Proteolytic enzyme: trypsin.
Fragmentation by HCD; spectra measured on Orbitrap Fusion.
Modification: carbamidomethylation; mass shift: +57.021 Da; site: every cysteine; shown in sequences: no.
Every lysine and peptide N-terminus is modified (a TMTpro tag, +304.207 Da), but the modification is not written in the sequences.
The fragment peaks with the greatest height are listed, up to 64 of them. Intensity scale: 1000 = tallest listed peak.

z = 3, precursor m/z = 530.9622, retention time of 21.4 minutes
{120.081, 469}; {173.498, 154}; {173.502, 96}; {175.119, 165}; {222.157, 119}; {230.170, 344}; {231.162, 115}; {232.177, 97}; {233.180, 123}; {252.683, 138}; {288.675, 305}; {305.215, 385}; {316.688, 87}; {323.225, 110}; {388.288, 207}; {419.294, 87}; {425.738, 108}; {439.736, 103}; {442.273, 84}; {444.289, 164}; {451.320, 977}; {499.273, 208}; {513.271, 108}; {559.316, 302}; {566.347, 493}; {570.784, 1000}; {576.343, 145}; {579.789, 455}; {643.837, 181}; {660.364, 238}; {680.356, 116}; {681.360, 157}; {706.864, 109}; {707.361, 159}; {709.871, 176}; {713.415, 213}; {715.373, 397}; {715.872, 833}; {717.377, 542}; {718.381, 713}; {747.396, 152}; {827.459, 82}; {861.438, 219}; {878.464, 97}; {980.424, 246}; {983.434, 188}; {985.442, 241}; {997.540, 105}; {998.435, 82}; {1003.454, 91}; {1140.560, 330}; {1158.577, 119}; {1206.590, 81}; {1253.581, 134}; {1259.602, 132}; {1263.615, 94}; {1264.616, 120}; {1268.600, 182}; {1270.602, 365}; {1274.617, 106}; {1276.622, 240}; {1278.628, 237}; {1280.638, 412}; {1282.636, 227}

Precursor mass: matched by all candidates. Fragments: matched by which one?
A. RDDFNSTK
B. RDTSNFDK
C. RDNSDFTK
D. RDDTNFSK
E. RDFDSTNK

(B)

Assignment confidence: 99%
Peak annotations:
F immonium	120.081
b1++	231.162
b2++	288.675
cleaved tag	305.215
b5++	439.736
y1	451.320
b6++	513.271
b2-NH3	559.316
y2	566.347
b7++	570.784
b2	576.343
b3-NH3	660.364
y3	713.415
b4-NH3	747.396
y4	827.459
b5-NH3	861.438
b5	878.464
b7	1140.560